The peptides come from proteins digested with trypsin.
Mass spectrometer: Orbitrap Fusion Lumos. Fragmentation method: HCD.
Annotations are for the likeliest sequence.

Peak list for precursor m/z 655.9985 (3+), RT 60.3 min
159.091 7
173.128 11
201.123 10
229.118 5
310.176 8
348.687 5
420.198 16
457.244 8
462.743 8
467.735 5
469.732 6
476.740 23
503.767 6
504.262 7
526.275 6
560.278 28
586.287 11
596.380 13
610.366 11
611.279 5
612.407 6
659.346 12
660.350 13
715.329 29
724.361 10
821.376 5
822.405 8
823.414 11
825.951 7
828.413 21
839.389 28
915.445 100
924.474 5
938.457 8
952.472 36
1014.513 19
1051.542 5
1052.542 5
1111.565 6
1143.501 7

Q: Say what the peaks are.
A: y2 at 310.18, y3 at 457.24, y4 at 586.29, y5 at 715.33, y6 at 828.41, y7 at 915.45, y8 at 1014.51, b5 at 611.28, b6 at 724.36, b7 at 839.39, b7^2 at 420.20, b8 at 952.47, b8^2 at 476.74, b9 at 1051.54, b9^2 at 526.28, b7-H2O at 821.38, b8-H2O^2 at 467.74, a8 at 924.47, internal-SL-CO at 173.13, internal-SL at 201.12, internal-ID at 229.12, b9+i at 1052.54

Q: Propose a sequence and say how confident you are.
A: {"SKHEEIDLVSLEEFYK": "almost certain"}